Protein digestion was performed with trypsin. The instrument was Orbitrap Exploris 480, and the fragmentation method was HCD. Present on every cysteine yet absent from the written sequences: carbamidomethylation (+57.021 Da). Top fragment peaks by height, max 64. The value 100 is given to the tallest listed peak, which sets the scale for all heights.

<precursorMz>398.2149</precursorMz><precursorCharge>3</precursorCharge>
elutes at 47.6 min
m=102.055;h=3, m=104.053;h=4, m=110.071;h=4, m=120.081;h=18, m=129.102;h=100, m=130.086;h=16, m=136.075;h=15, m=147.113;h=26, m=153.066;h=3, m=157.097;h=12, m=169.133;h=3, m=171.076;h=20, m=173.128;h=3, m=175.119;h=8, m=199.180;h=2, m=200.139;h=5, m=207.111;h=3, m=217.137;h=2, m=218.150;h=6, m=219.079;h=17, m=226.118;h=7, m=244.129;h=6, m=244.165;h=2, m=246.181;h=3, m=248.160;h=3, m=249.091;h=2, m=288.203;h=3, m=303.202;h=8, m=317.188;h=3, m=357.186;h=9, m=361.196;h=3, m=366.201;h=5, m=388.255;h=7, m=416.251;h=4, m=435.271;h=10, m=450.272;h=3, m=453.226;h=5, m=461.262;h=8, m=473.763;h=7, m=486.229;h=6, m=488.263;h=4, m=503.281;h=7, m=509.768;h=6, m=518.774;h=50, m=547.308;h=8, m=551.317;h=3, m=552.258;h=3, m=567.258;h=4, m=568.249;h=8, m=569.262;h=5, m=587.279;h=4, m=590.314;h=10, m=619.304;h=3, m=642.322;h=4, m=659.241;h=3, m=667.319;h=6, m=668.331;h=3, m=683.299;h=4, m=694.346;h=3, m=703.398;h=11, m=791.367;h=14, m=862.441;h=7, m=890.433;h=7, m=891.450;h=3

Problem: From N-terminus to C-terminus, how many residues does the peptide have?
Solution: Peptide length = 11 residues.

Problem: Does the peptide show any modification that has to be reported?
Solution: Negative.

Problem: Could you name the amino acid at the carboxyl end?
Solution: Lysine, i.e. K.

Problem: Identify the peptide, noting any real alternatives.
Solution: GVDRVDTFGVK
Est. probability: 0.99

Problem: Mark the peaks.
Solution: 120.081 -> imm. F; 129.102 -> a2; 130.086 -> y1-NH3; 147.113 -> y1; 157.097 -> b2; 244.129 -> a3; 246.181 -> y2; 303.202 -> y3; 450.272 -> y4; 461.262 -> y8++; 486.229 -> DRVD internal; 509.768 -> y9-H2O++; 518.774 -> y9++; 551.317 -> y5; 642.322 -> b6; 862.441 -> a8; 890.433 -> b8

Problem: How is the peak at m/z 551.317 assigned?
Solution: The ion at m/z 551.317 is y5, corresponding to the last 5 residues (TFGVK), charge 1+.

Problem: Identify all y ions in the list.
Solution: y1, y2, y3, y4, y5, y8 and y9.

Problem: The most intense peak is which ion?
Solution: m/z 129.102 represents a2, namely the first 2 residues (GV), charge 1+, minus CO.